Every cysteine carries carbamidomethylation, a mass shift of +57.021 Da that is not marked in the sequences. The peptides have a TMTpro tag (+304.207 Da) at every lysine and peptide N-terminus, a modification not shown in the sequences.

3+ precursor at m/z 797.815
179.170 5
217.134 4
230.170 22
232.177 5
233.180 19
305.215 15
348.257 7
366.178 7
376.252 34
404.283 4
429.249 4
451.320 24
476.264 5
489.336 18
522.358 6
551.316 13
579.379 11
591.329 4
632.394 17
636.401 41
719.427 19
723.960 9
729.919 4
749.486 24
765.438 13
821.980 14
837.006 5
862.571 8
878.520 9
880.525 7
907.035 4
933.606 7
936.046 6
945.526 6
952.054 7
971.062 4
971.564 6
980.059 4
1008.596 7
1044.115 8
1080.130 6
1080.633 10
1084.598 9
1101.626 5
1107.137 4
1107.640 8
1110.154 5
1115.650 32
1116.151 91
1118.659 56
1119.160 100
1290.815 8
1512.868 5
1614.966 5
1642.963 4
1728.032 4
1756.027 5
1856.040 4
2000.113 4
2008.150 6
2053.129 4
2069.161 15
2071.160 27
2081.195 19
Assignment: ALE(+14.02)SPERPFLAILGGAK (good)
Calculated mass: 2390.4183 Da | Explained intensity: 44% | Cleavages seen: 13 of 16 | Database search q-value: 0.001 | From protein: Phosphoglycerate kinase 1 (PGK1, P00558) | Residues: 200-216 | Species: Homo sapiens
Annotation:
179.170 5 ?
217.134 4 ?
230.170 22 ?
232.177 5 ?
233.180 19 ?
305.215 15 whole tag
348.257 7 a1
366.178 7 ?
376.252 34 b1
404.283 4 ?
429.249 4 int(PFLA)
451.320 24 y1
476.264 5 ?
489.336 18 b2
522.358 6 y2
551.316 13 b7 2+
579.379 11 y3
591.329 4 b8-NH3 2+
632.394 17 b3
636.401 41 y4
719.427 19 b4
723.960 9 y11 2+
729.919 4 b10 2+
749.486 24 y5
765.438 13 b11 2+
821.980 14 b12 2+
837.006 5 y13 2+
862.571 8 y6
878.520 9 b13 2+
880.525 7 y14 2+
907.035 4 b14 2+
933.606 7 y7
936.046 6 ?
945.526 6 b6
952.054 7 y15 2+
971.062 4 b16 2+
971.564 6 b16 2+ isotope
980.059 4 ?
1008.596 7 y16 2+
1044.115 8 ?
1080.130 6 ?
1080.633 10 ?
1084.598 9 b7-NH3
1101.626 5 b7
1107.137 4 ?
1107.640 8 ?
1110.154 5 ?
1115.650 32 ?
1116.151 91 ?
1118.659 56 ?
1119.160 100 ?
1290.815 8 y10
1512.868 5 ?
1614.966 5 a12
1642.963 4 b12
1728.032 4 a13
1756.027 5 b13
1856.040 4 ?
2000.113 4 ?
2008.150 6 ?
2053.129 4 ?
2069.161 15 ?
2071.160 27 ?
2081.195 19 ?

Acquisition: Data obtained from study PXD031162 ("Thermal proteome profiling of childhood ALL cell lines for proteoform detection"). The sample comes from Homo sapiens. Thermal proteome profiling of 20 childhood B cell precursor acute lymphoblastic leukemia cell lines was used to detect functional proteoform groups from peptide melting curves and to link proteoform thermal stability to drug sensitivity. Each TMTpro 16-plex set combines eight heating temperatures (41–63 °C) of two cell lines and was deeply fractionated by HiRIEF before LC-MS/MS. Conditions of this sample: material: cells; health: childhood B cell precursor acute lymphoblastic leukemia; extract: soluble protein after heat treatment; fraction: 56. Cleaved with trypsin. Acquisition: HCD on Q Exactive HF.